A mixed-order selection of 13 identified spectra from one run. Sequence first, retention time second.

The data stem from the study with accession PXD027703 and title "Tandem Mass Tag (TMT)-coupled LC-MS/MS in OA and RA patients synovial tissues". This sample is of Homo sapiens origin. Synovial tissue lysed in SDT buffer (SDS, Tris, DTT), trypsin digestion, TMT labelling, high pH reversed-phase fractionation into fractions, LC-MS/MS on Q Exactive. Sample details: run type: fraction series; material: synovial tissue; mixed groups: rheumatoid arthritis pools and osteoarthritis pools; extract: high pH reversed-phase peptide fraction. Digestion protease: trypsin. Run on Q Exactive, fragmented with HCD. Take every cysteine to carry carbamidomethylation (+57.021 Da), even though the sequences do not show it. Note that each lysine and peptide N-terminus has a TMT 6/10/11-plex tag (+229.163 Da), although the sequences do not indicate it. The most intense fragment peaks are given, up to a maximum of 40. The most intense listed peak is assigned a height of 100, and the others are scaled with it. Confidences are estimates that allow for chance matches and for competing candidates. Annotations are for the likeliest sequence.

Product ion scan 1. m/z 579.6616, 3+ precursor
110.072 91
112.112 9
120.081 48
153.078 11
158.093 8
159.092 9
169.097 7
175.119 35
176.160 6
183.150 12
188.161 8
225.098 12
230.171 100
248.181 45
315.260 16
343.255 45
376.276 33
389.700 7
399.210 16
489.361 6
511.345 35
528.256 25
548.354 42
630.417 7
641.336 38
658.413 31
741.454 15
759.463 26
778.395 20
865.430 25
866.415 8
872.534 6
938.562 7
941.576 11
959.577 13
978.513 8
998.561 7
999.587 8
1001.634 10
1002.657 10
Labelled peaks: 110.07 -> imm(H), 120.08 -> imm(F), 158.09 -> y(1)-NH3, 169.10 -> internal-PA, 175.12 -> y(1), 225.10 -> internal-SH, 230.17 -> whole tag, 315.26 -> a(1), 343.26 -> b(1), 389.70 -> y(6)^2, 399.21 -> y(3), 511.35 -> b(3), 528.26 -> y(4), 630.42 -> a(4), 641.34 -> y(5), 658.41 -> b(4), 741.45 -> b(5)-H2O, 759.46 -> b(5), 778.40 -> y(6), 865.43 -> y(7), 941.58 -> b(7)-H2O, 959.58 -> b(7), 978.51 -> y(8)
Rank 1: LPAFTLSHLESHR - almost certain
Elution time: 33.7 minutes

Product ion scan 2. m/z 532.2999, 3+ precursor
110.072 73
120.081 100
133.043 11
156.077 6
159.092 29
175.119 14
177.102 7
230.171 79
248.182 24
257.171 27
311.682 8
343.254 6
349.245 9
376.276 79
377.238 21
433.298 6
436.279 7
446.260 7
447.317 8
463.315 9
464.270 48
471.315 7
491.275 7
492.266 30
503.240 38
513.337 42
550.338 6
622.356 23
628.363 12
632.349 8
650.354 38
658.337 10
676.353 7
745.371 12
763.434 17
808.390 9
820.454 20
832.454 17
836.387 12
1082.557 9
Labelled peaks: 110.07 -> imm(H), 120.08 -> imm(F), 159.09 -> imm(W), 230.17 -> whole tag, 257.17 -> y(2)^2, 349.25 -> a(1), 376.28 -> y(1), 377.24 -> b(1), 436.28 -> a(2), 446.26 -> b(2)-H2O, 464.27 -> b(2), 513.34 -> y(2), 622.36 -> a(3), 628.36 -> y(3), 632.35 -> b(3)-H2O, 650.35 -> b(3), 763.43 -> b(4), 820.45 -> b(5), 832.45 -> y(5), 1082.56 -> b(7)
Rank 1: FSWLGFDHK - almost certain
Elution time: 43.6 minutes

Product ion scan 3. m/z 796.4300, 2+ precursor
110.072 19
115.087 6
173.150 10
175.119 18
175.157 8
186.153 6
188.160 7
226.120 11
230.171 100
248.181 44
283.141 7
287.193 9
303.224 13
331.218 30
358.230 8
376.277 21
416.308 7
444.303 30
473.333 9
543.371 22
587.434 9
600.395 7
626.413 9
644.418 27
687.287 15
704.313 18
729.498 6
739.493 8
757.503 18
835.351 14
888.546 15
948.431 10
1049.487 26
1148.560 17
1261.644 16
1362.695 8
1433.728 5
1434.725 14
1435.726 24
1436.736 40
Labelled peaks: 175.12 -> y(1), 226.12 -> internal-PQ, 230.17 -> whole tag, 283.14 -> internal-PQG, 303.22 -> a(1), 331.22 -> b(1), 416.31 -> a(2), 444.30 -> b(2), 543.37 -> b(3), 626.41 -> b(4)-H2O, 644.42 -> b(4), 687.29 -> y(6)-NH3, 704.31 -> y(6), 739.49 -> b(5)-H2O, 757.50 -> b(5), 835.35 -> y(7), 888.55 -> b(6), 948.43 -> y(8), 1049.49 -> y(9), 1148.56 -> y(10), 1261.64 -> y(11)
Rank 1: TLVTIMPQGSCR - almost certain
Elution time: 30.2 minutes

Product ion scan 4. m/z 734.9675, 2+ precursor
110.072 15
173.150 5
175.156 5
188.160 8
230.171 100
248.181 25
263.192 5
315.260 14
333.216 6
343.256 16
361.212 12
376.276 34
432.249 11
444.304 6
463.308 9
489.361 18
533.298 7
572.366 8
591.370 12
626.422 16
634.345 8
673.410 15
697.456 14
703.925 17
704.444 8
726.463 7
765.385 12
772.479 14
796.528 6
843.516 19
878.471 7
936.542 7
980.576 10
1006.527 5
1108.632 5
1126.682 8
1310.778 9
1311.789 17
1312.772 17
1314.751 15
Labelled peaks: 110.07 -> imm(H), 230.17 -> whole tag, 315.26 -> a(1), 343.26 -> b(1), 376.28 -> y(1), 444.30 -> b(2), 489.36 -> y(2), 572.37 -> b(3), 626.42 -> y(3), 673.41 -> b(4), 697.46 -> y(4), 772.48 -> b(5), 796.53 -> y(5), 843.52 -> b(6), 980.58 -> b(7), 1126.68 -> y(8)
Rank 1: LTQTVAHLK - almost certain
Elution time: 26.2 minutes

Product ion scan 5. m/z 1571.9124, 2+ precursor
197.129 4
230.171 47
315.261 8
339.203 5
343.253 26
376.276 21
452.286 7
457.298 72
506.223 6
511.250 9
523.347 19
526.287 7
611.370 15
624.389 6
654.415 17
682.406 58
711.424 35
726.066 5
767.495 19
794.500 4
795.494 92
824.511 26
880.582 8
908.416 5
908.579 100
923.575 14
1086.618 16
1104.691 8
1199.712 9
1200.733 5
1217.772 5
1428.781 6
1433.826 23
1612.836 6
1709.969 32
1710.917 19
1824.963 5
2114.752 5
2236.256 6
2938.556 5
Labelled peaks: 197.13 -> internal-PV, 230.17 -> whole tag, 315.26 -> a(1), 339.20 -> internal-PGAL, 343.25 -> b(1), 376.28 -> y(1), 452.29 -> internal-PGALL, 457.30 -> b(2), 506.22 -> internal-NDLY, 511.25 -> internal-PALND, 523.35 -> y(2), 526.29 -> internal-PVLTD, 611.37 -> b(4), 624.39 -> y(3), 654.42 -> a(5), 682.41 -> b(5), 711.42 -> y(4), 767.50 -> a(6), 795.49 -> b(6), 824.51 -> y(5), 880.58 -> a(7), 908.58 -> b(7), 923.58 -> y(6), 1104.69 -> b(9), 1199.71 -> y(8), 1200.73 -> b(10)-NH3, 1217.77 -> b(10), 1428.78 -> y(10), 1709.97 -> y(13), 1824.96 -> y(14)
Rank 1: LNPGALLPVLTDPALNDLYVISTFK - almost certain
Elution time: 57.0 minutes

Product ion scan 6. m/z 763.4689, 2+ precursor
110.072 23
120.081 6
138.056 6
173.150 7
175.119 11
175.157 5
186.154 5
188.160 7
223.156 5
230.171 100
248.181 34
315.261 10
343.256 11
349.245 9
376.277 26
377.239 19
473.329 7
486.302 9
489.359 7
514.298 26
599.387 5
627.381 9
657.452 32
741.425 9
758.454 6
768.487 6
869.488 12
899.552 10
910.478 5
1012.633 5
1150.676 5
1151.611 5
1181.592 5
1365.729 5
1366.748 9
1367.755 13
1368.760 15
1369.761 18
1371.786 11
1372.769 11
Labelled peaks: 110.07 -> imm(H), 120.08 -> imm(F), 230.17 -> whole tag, 349.25 -> a(1), 376.28 -> y(1), 377.24 -> b(1), 486.30 -> a(2), 489.36 -> y(2), 514.30 -> b(2), 599.39 -> a(3), 627.38 -> b(3), 657.45 -> y(4), 741.43 -> b(4), 768.49 -> y(5)-NH3, 869.49 -> b(5), 899.55 -> y(6), 1012.63 -> y(7)
Rank 1: FHINQPALK - almost certain
Elution time: 27.2 minutes

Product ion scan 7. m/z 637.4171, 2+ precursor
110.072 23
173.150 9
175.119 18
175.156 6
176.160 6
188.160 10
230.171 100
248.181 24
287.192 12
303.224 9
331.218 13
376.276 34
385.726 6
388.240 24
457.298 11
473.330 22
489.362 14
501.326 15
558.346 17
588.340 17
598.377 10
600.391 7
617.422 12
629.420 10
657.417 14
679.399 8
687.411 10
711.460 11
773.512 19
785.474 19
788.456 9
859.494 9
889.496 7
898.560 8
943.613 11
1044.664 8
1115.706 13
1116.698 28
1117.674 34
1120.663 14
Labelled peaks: 230.17 -> whole tag, 303.22 -> a(1), 331.22 -> b(1), 376.28 -> y(1), 388.24 -> b(2), 473.33 -> a(3), 489.36 -> y(2), 501.33 -> b(3), 558.35 -> b(4), 600.39 -> y(3)-NH3, 617.42 -> y(3), 629.42 -> a(5), 657.42 -> b(5), 773.51 -> y(5), 785.47 -> b(6), 898.56 -> b(7), 943.61 -> y(7)
Rank 1: TGIGVQLK - almost certain
Likely co-fragmented peptide: GVAMVTAVAAR (2+), giving 175.12 -> y(1), 457.30 -> b(3), 588.34 -> b(4), 687.41 -> b(5), 788.46 -> b(6), 859.49 -> b(7), 889.50 -> y(9)
Elution time: 26.5 minutes

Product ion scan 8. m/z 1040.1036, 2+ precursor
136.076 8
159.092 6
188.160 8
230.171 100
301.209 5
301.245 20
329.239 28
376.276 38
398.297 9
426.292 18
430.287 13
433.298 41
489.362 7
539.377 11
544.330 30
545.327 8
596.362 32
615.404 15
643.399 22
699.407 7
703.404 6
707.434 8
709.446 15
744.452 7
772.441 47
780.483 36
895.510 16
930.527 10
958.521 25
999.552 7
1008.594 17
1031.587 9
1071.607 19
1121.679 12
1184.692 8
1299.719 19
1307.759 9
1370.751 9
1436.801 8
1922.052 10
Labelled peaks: 136.08 -> imm(Y), 159.09 -> imm(W), 230.17 -> whole tag, 301.25 -> a(1), 329.24 -> b(1), 376.28 -> y(1), 430.29 -> b(2), 433.30 -> y(2), 544.33 -> b(3), 596.36 -> y(3), 615.40 -> a(4), 643.40 -> b(4), 709.45 -> y(4), 744.45 -> a(5), 772.44 -> b(5), 780.48 -> y(5), 895.51 -> y(6), 930.53 -> a(6), 958.52 -> b(6), 1008.59 -> y(7), 1031.59 -> p-NH3^2, 1071.61 -> b(7), 1121.68 -> y(8), 1184.69 -> b(8), 1299.72 -> b(9), 1307.76 -> y(9), 1370.75 -> b(10), 1436.80 -> y(10)
Rank 1: VTNVEWLLDALYGK - almost certain
Elution time: 56.5 minutes

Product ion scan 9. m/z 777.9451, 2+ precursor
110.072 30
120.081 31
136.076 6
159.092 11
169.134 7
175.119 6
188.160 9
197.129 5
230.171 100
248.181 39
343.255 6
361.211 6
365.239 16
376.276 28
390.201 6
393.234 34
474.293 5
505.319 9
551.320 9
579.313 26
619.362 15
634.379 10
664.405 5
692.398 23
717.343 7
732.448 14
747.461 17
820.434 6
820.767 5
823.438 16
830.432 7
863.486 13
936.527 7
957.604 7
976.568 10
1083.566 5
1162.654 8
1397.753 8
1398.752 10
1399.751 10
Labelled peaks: 136.08 -> imm(Y), 159.09 -> imm(W), 230.17 -> whole tag, 365.24 -> a(1), 376.28 -> y(1), 393.23 -> b(1), 505.32 -> y(2), 551.32 -> a(2), 579.31 -> b(2), 619.36 -> y(3), 664.41 -> a(3), 692.40 -> b(3), 732.45 -> y(4), 823.44 -> b(4), 863.49 -> y(5), 936.53 -> b(5), 976.57 -> y(6), 1162.65 -> y(7)
Rank 1: YWLMLNEK - almost certain
Elution time: 44.9 minutes

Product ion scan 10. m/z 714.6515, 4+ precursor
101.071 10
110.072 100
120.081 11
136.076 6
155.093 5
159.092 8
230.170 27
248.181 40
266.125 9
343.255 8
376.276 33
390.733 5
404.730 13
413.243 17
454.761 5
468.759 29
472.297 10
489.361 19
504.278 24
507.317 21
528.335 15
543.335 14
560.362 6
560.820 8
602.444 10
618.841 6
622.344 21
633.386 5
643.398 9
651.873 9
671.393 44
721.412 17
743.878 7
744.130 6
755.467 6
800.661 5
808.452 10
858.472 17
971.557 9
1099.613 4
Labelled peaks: 101.07 -> imm(Q), 110.07 -> imm(H), 159.09 -> imm(W), 230.17 -> whole tag, 266.13 -> internal-QH, 343.26 -> b(1), 376.28 -> y(1), 404.73 -> b(5)^2, 468.76 -> b(6)^2, 472.30 -> b(2), 504.28 -> b(7)^2, 507.32 -> y(2), 543.34 -> b(3), 560.82 -> b(8)^2, 618.84 -> y(8)^2, 622.34 -> y(3), 643.40 -> a(4), 651.87 -> b(10)-H2O^2, 671.39 -> b(4), 721.41 -> y(4), 808.45 -> b(5), 858.47 -> y(5), 971.56 -> y(6), 1099.61 -> y(7)
Rank 1: LEAQHQALVTLWHQLHVDMK - almost certain
Elution time: 54.8 minutes

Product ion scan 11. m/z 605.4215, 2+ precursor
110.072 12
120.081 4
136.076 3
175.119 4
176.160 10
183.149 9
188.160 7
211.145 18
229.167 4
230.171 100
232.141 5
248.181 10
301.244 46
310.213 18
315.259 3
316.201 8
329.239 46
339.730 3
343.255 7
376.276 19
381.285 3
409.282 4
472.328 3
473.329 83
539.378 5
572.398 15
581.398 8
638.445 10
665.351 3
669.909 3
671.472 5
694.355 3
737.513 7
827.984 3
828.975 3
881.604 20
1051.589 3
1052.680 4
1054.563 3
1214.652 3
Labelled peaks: 183.15 -> internal-PL-CO, 211.15 -> internal-PL, 230.17 -> whole tag, 301.24 -> a(1), 310.21 -> internal-PLV, 329.24 -> b(1), 376.28 -> y(1), 409.28 -> internal-PLVV, 473.33 -> y(2), 539.38 -> b(3), 572.40 -> y(3), 638.45 -> b(4), 671.47 -> y(4), 737.51 -> b(5), 881.60 -> y(6)
Rank 1: VPLVVPK - almost certain
Elution time: 31.5 minutes

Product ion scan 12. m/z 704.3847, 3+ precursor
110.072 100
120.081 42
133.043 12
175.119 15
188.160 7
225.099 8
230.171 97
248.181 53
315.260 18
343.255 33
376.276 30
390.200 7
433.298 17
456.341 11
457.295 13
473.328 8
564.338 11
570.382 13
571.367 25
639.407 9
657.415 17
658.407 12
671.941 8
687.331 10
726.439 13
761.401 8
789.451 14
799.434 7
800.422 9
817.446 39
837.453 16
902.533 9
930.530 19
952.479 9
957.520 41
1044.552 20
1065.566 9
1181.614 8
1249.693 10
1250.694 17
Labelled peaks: 110.07 -> imm(H), 133.04 -> imm(C(cam)), 175.12 -> y(1), 225.10 -> internal-HS, 230.17 -> whole tag, 315.26 -> a(1), 343.26 -> b(1), 457.30 -> b(2), 570.38 -> b(3), 639.41 -> b(4)-H2O, 657.42 -> b(4), 761.40 -> y(6), 789.45 -> a(5), 799.43 -> b(5)-H2O, 800.42 -> b(5)-NH3, 817.45 -> b(5), 902.53 -> a(6), 930.53 -> b(6), 957.52 -> y(8), 1044.55 -> y(9), 1181.61 -> y(10)
Rank 1: LNLSCIHSPVVNELMR - almost certain
Elution time: 43.1 minutes

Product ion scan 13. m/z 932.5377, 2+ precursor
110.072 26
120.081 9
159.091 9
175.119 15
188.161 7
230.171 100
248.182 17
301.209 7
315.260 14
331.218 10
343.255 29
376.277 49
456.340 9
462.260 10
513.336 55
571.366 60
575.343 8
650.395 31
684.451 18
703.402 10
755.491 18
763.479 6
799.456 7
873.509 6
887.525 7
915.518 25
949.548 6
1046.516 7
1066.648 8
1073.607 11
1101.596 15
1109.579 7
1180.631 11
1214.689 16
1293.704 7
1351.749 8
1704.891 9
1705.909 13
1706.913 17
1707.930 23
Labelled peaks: 110.07 -> imm(H), 159.09 -> imm(W), 230.17 -> whole tag, 315.26 -> a(1), 343.26 -> b(1), 376.28 -> y(1), 456.34 -> b(2), 513.34 -> y(2), 571.37 -> b(3), 650.40 -> y(3), 684.45 -> b(4), 755.49 -> b(5), 763.48 -> y(4), 887.53 -> a(6), 915.52 -> b(6), 1073.61 -> a(7), 1101.60 -> b(7), 1180.63 -> y(7), 1214.69 -> b(8), 1293.70 -> y(8), 1351.75 -> b(9)
Rank 1: LLDIACWIHHK - almost certain
Likely co-fragmented peptide: TMLQIGVMPMLNER (2+), giving 175.12 -> y(1), 462.26 -> b(2), 575.34 -> b(3), 703.40 -> b(4), 873.51 -> b(6), 1046.52 -> y(9)
Elution time: 47.9 minutes